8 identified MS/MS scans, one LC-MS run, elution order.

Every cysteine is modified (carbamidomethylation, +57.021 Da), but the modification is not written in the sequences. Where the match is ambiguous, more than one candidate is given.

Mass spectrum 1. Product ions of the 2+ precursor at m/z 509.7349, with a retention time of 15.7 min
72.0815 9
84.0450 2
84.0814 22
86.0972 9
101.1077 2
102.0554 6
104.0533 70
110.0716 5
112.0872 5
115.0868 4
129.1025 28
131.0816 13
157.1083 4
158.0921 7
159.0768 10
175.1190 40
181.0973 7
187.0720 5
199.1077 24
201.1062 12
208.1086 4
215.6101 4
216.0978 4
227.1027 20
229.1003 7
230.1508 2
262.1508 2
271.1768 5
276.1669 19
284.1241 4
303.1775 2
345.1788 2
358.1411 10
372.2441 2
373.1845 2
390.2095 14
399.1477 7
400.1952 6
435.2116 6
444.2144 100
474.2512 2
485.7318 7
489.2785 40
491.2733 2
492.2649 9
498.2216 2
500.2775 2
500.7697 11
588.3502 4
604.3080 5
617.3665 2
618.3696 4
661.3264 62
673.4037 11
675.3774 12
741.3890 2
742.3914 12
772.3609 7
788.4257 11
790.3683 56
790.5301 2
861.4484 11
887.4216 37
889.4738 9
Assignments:
m/z 72.08: Imm-V
m/z 84.05: Imm-E-H2O
m/z 102.06: Imm-E
m/z 104.05: Imm-M
m/z 112.09: Imm-R-NH3
m/z 157.11: y1-H2O
m/z 158.09: y1-NH3
m/z 159.08: internal EG-CO
m/z 175.12: y1
m/z 187.07: internal EG
m/z 199.11: internal PE-CO
m/z 201.11: a2
m/z 216.10: internal SQ
m/z 227.10: internal PE
m/z 229.10: b2
m/z 284.12: internal PEG
m/z 303.18: y2
m/z 358.14: b3
m/z 373.18: y3-NH3
m/z 390.21: y3
m/z 399.15: internal PEGD
m/z 435.21: y8-H2O^2
m/z 444.21: y8^2
m/z 489.28: y4
m/z 498.22: internal PEGDV
m/z 604.31: y5
m/z 661.33: y6
m/z 772.36: y7-H2O
m/z 790.37: y7
m/z 887.42: y8
Candidate: MPEGDVSQR
Confidence: 0.99
Taxon: Frankia alni

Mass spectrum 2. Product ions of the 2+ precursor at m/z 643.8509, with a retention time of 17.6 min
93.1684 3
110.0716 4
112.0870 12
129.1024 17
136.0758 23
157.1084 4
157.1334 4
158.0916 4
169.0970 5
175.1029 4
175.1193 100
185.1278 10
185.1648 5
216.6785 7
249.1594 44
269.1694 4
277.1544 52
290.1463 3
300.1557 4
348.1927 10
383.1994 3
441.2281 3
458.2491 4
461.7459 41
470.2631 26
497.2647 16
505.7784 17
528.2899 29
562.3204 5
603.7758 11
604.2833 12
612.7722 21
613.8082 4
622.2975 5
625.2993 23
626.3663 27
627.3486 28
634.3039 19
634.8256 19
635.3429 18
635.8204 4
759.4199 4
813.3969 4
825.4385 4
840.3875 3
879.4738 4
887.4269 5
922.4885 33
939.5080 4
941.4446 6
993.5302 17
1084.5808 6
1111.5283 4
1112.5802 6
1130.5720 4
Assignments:
m/z 112.09: Imm-R-NH3
m/z 136.08: Imm-Y
m/z 157.11: y1-H2O
m/z 157.13: internal LA-CO
m/z 158.09: y1-NH3
m/z 169.10: internal AP
m/z 175.12: y1
m/z 185.13: internal LA
m/z 249.16: a2
m/z 277.15: b2
m/z 348.19: b3
m/z 461.75: y10-NH3^2
m/z 470.26: y10^2
m/z 497.26: y11-NH3^2
m/z 505.78: y11^2
m/z 528.29: y6
m/z 562.32: y12^2
m/z 635.34: parent-NH3^2
m/z 759.42: b7
m/z 825.44: y9-NH3
m/z 922.49: y10-NH3
m/z 939.51: y10
m/z 993.53: y11-NH3
m/z 1112.58: b12
Candidate: YLAPSARPGAGAR
Confidence: 0.90
Taxon: Frankia alni

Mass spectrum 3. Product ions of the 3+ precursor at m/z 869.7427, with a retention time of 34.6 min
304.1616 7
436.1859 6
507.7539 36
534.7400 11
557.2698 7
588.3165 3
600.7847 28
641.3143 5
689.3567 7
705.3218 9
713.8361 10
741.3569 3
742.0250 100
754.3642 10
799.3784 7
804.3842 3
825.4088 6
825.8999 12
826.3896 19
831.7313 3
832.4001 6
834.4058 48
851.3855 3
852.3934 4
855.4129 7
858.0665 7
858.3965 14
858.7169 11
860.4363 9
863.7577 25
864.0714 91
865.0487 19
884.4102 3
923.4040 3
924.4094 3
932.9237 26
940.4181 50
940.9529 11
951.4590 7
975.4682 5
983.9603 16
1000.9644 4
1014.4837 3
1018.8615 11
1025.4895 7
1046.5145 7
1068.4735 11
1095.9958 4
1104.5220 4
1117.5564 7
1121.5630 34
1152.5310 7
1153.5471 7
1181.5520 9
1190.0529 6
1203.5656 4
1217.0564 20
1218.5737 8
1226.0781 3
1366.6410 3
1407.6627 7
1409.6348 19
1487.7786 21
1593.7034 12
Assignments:
m/z 304.16: y2
m/z 507.75: y7^2
m/z 534.74: b10^2
m/z 600.78: y9^2
m/z 705.32: y11-NH3^2
m/z 713.84: y11^2
m/z 799.38: y20^3
m/z 825.41: y13-H2O^2
m/z 825.90: y13-NH3^2
m/z 831.73: y21^3
m/z 834.41: y13^2
m/z 858.40: y6
m/z 864.07: parent-NH3^3
m/z 924.41: b17-NH3^2
m/z 932.92: b17^2
m/z 940.42: b9
m/z 983.96: y16^2
m/z 1014.48: y7
m/z 1068.47: b10
m/z 1096.00: b19^2
m/z 1152.53: b20^2
m/z 1181.55: b11
m/z 1190.05: y20-NH3^2
m/z 1217.06: b21^2
m/z 1407.66: b13
m/z 1409.63: y11-NH3
m/z 1593.70: b15
Candidate: NPGDTRSPDQIPEADRDYYLER
Confidence: 0.99
Taxon: Frankia alni

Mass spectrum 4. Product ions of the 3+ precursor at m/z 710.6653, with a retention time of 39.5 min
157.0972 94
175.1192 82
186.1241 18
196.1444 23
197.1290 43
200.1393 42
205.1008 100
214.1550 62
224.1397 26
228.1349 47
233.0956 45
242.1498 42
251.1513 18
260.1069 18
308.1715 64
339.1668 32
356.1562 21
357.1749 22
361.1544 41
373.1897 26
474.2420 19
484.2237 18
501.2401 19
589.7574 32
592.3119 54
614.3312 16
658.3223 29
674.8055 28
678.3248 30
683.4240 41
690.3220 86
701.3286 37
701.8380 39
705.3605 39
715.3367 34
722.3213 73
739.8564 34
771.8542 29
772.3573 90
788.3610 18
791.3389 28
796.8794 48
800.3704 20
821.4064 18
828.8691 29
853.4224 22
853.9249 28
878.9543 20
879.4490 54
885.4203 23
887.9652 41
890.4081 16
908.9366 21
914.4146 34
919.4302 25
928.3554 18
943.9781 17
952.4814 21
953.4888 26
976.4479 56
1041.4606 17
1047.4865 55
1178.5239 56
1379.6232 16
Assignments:
m/z 175.12: y1
m/z 205.10: a2
m/z 233.10: b2
m/z 361.15: b3
m/z 373.19: internal MQL
m/z 474.24: b4
m/z 678.32: y5
m/z 690.32: y12-CH4SO^2
m/z 722.32: y12^2
m/z 739.86: y13-CH4SO^2
m/z 771.85: y13^2
m/z 853.42: y15-CH4SO^2
m/z 853.92: y15-CH4SO^2 isotope
m/z 885.42: y15^2
m/z 953.49: y7
Candidate: TMQLNVGGNM[Oxidation]DFKNM[Oxidation]LER
Confidence: 0.90
Taxon: Frankia alni

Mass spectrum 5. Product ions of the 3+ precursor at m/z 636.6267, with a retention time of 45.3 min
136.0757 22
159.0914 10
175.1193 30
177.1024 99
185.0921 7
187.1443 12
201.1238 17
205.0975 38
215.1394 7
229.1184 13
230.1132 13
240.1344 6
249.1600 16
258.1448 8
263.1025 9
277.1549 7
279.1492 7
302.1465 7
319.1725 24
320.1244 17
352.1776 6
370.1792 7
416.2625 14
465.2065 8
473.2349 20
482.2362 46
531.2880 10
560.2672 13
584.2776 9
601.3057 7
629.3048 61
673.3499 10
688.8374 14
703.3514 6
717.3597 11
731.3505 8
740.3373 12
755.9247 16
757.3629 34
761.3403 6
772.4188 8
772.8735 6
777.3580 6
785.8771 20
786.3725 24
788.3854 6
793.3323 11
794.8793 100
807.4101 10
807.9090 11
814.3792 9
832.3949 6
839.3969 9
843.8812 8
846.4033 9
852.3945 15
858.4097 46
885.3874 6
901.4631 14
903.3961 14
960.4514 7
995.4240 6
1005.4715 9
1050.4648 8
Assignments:
m/z 136.08: Imm-Y
m/z 175.12: y1
m/z 177.10: a2
m/z 205.10: b2
m/z 230.11: internal TQ
m/z 263.10: internal FD
m/z 302.15: y3-NH3
m/z 319.17: y3
m/z 320.12: b3
m/z 370.18: y6-H2O^2
m/z 465.21: y4-NH3
m/z 482.24: y4
m/z 584.28: internal PDRNT
m/z 629.30: y5
m/z 688.84: y11^2
m/z 731.35: internal PDRNTF
m/z 740.34: y6-NH3
m/z 757.36: y6
m/z 785.88: y13-H2O^2
m/z 786.37: y13-NH3^2
m/z 794.88: y13^2
m/z 843.88: y14-NH3^2
m/z 852.39: y14^2
m/z 858.41: y7
m/z 885.39: b8-H2O
m/z 903.40: b8
m/z 1005.47: y8
m/z 1050.46: b9
Candidate: GFDPDRNTFTQFYGSR
Confidence: 0.99
Taxon: Frankia alni

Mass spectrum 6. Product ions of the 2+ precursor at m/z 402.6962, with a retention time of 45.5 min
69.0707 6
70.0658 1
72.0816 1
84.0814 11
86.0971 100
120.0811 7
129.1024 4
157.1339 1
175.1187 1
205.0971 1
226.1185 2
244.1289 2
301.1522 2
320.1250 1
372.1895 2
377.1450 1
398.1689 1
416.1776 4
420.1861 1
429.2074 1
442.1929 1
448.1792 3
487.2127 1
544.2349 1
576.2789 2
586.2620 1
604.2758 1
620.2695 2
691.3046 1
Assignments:
m/z 86.10: Imm-L/I
m/z 175.12: y1
m/z 576.28: y5
m/z 691.30: y6
Candidate: IDGSEQR
Confidence: 0.90

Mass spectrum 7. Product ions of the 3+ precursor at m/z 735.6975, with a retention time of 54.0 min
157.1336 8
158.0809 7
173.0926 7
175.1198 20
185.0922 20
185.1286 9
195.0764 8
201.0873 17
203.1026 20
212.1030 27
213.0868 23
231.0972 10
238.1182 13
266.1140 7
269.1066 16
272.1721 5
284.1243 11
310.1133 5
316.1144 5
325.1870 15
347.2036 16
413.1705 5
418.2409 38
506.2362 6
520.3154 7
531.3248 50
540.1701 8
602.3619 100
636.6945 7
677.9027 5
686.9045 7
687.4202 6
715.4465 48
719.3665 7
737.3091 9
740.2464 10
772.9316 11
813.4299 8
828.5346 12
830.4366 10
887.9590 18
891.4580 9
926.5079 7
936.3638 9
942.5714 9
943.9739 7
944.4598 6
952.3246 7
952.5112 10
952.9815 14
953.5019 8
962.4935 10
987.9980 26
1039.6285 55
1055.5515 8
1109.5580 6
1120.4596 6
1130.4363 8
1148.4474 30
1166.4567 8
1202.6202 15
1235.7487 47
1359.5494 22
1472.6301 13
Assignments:
m/z 157.13: internal LA-CO
m/z 173.09: internal TA
m/z 175.12: y1
m/z 185.13: internal LA
m/z 201.09: internal AE
m/z 203.10: a2
m/z 212.10: internal PN
m/z 213.09: b2-H2O
m/z 231.10: b2
m/z 284.12: b3-H2O
m/z 310.11: internal GDH
m/z 316.11: internal AED
m/z 325.19: internal PNL
m/z 347.20: y3
m/z 413.17: b4-H2O
m/z 418.24: y4
m/z 520.32: y10^2
m/z 531.32: y5
m/z 602.36: y6
m/z 677.90: y13-H2O^2
m/z 686.90: y13^2
m/z 715.45: y7
m/z 737.31: b14-NH3^2
m/z 772.93: y15^2
m/z 828.53: y8
m/z 830.44: y16^2
m/z 887.96: y17^2
m/z 942.57: y9
m/z 943.97: y18-NH3^2
m/z 952.32: b9-H2O
m/z 988.00: y19^2
m/z 1039.63: y10
m/z 1148.45: b11-H2O
m/z 1166.46: b11
m/z 1235.75: y12
m/z 1359.55: b13-H2O
m/z 1472.63: b14-H2O
Candidate: ETAEDDGDHPVPNLLALAATR
Confidence: 0.99
Taxon: Frankia alni

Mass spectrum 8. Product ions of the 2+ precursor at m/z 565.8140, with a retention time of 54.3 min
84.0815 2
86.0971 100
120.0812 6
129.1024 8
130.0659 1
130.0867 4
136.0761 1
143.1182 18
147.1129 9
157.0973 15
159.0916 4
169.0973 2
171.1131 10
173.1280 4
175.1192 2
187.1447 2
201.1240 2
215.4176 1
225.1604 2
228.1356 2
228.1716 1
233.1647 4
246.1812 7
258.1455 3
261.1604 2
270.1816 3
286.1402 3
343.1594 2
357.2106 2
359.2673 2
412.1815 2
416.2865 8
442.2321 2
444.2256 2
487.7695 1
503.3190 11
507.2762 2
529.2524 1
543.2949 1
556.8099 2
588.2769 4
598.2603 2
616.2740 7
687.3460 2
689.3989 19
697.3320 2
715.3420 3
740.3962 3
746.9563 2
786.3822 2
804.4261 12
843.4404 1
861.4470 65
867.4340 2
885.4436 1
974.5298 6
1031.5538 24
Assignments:
m/z 84.08: Imm-K-NH3
m/z 86.10: Imm-L/I
m/z 129.10: a2
m/z 130.09: y1-NH3
m/z 143.12: internal GI-CO
m/z 147.11: y1
m/z 157.10: b2
m/z 159.09: Imm-W
m/z 171.11: internal GI
m/z 228.14: internal GIG
m/z 228.17: y2-H2O
m/z 246.18: y2
m/z 258.15: internal SGL
m/z 270.18: b3
m/z 286.14: internal IGD
m/z 343.16: internal GIGD
m/z 357.21: internal SGLV
m/z 359.27: y3
m/z 416.29: y4
m/z 442.23: b5
m/z 444.23: internal WSGL
m/z 487.77: y9^2
m/z 503.32: y5
m/z 507.28: y10-H2O^2
m/z 556.81: parent-H2O^2
m/z 687.35: a7
m/z 689.40: y6
m/z 697.33: b7-H2O
m/z 715.34: b7
m/z 804.43: y7
m/z 843.44: y8-H2O
m/z 861.45: y8
m/z 867.43: b9-H2O
m/z 885.44: b9
m/z 974.53: y9
m/z 1031.55: y10
Candidate: VGIGDWSGLVK
Confidence: 0.99
Taxon: Frankia alni

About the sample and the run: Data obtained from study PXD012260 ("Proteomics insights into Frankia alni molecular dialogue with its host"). The sample under study is from Frankia alni ACN14a. Conditions of this sample: strain: ACN14a. The protease here was trypsin. Instrument for these spectra: Q Exactive.